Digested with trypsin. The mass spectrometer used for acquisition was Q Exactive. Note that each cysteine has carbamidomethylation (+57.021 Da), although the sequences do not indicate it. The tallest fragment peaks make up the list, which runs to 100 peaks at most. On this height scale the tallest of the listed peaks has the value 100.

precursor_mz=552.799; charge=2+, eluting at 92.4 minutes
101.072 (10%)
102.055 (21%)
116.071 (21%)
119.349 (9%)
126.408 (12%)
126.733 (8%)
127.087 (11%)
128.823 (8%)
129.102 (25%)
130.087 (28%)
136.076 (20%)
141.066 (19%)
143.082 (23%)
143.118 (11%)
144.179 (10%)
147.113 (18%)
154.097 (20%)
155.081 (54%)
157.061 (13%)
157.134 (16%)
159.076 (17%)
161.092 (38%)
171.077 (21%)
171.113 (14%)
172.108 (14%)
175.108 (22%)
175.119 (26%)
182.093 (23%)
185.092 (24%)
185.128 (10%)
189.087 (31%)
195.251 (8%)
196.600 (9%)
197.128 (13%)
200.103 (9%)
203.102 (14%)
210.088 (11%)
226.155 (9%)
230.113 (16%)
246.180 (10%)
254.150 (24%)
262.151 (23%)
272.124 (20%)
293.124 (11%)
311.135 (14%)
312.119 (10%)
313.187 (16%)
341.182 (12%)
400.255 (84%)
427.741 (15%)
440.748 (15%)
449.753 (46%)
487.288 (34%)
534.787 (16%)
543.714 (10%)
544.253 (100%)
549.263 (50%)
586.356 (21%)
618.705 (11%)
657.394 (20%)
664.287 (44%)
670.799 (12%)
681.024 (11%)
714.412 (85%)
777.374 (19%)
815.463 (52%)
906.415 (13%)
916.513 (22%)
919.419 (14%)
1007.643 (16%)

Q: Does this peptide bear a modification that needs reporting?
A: No, none.

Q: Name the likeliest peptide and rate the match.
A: TSTTGAVSPGVK
Match probability: 99%

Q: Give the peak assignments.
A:
- 147.113: y1
- 246.180: y2
- 400.255: y4
- 487.288: y5
- 586.356: y6
- 657.394: y7
- 714.412: y8
- 815.463: y9
- 916.513: y10
- 189.087: b2
- 129.102: y1-H2O
- 130.087: y1-NH3
- 449.753: y10-H2O++
- 171.077: b2-H2O
- 272.124: b3-H2O
- 161.092: a2
- 230.113: internal TGA
- 254.150: internal PGV
- 341.182: internal VSPG
Probably co-isolated: QAELDASESR [z=2] - y1 175.119, b2 200.103, y2 262.151, y5 549.263, y6 664.287, y7 777.374, y8 906.415